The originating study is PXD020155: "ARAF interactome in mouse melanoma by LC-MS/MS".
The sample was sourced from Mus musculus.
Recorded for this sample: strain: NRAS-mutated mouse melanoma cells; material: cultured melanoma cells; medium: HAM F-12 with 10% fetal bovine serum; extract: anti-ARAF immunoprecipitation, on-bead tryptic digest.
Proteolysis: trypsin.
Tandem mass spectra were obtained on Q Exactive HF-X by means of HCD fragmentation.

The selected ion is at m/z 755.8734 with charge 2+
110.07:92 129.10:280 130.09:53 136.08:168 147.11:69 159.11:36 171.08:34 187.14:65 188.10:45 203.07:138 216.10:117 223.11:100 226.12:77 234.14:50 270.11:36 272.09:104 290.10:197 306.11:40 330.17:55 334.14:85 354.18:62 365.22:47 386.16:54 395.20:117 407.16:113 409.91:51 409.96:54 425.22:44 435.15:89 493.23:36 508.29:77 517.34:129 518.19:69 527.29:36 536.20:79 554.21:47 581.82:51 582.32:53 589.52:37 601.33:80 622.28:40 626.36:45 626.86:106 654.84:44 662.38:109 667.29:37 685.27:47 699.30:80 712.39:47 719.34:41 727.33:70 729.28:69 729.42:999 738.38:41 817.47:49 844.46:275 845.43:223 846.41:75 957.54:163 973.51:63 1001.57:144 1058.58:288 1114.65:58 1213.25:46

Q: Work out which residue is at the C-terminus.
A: It is lysine (K).

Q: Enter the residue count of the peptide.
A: Peptide length = 13 residues.

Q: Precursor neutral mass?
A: 1509.732 Da, calculated as (m/z − 1.00728) × 2.

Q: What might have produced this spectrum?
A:
1) SDSYTLDPDTLRK (firm)

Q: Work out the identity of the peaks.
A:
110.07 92 n/a
129.10 280 y1-H2O
130.09 53 y1-NH3
136.08 168 immonium Y
147.11 69 y1
159.11 36 n/a
171.08 34 n/a
187.14 65 n/a
188.10 45 n/a
203.07 138 b2
216.10 117 n/a
223.11 100 n/a
226.12 77 n/a
234.14 50 n/a
270.11 36 n/a
272.09 104 b3-H2O
290.10 197 b3
306.11 40 n/a
330.17 55 TLD internal
334.14 85 n/a
354.18 62 n/a
365.22 47 y6 2+
386.16 54 n/a
395.20 117 n/a
407.16 113 n/a
409.91 51 n/a
409.96 54 n/a
425.22 44 n/a
435.15 89 b4-H2O
493.23 36 YTLD internal
508.29 77 n/a
517.34 129 y4
518.19 69 n/a
527.29 36 n/a
536.20 79 b5-H2O
554.21 47 b5
581.82 51 n/a
582.32 53 n/a
589.52 37 n/a
601.33 80 n/a
622.28 40 n/a
626.36 45 n/a
626.86 106 n/a
654.84 44 y11 2+
662.38 109 n/a
667.29 37 b6
685.27 47 n/a
699.30 80 n/a
712.39 47 y6-NH3
719.34 41 n/a
727.33 70 n/a
729.28 69 n/a
729.42 999 y6
738.38 41 n/a
817.47 49 n/a
844.46 275 y7
845.43 223 n/a
846.41 75 n/a
957.54 163 y8
973.51 63 n/a
1001.57 144 n/a
1058.58 288 y9
1114.65 58 n/a
1213.25 46 n/a

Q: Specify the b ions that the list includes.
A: b2, b3, b5 and b6.

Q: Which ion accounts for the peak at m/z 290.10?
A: The signal at m/z 290.10 corresponds to b3, namely the first 3 residues (SDS), charge 1+.

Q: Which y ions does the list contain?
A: y1, y4, y6, y7, y8, y9 and y11.

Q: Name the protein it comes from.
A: E3 ubiquitin-protein ligase MYCBP2 (Mycbp2, Q7TPH6), residues 2943 to 2955.